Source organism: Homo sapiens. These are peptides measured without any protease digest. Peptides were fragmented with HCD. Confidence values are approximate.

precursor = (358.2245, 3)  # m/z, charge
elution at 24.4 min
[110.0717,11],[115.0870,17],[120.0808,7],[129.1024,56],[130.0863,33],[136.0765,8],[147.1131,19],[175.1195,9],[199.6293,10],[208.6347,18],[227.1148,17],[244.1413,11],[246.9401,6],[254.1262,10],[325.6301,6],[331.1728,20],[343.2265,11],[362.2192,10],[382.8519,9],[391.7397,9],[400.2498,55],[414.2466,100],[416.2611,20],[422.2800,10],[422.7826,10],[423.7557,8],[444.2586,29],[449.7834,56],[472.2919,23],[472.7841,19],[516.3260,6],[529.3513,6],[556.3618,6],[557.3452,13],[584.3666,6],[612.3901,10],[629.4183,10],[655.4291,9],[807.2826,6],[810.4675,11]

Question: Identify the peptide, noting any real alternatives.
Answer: SRSIIRNVK
Confidence: 99%

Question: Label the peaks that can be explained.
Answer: 129.1024 is y1-H2O; 130.0863 is y1-NH3; 147.1131 is y1; 227.1148 is b2-NH3; 244.1413 is b2; 331.1728 is b3; 414.2466 is b7++; 416.2611 is a4; 444.2586 is b4; 516.3260 is y4; 557.3452 is b5; 612.3901 is y5-NH3; 810.4675 is b7-NH3

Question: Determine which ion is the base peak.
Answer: The identity of the m/z 414.2466 peak is b7++: the first 7 residues (SRSIIRN), charge 2+.

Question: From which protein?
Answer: Small ribosomal subunit protein eS28 (RPS28, P62857), residues 39 to 47.

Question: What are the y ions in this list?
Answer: y1 and y4.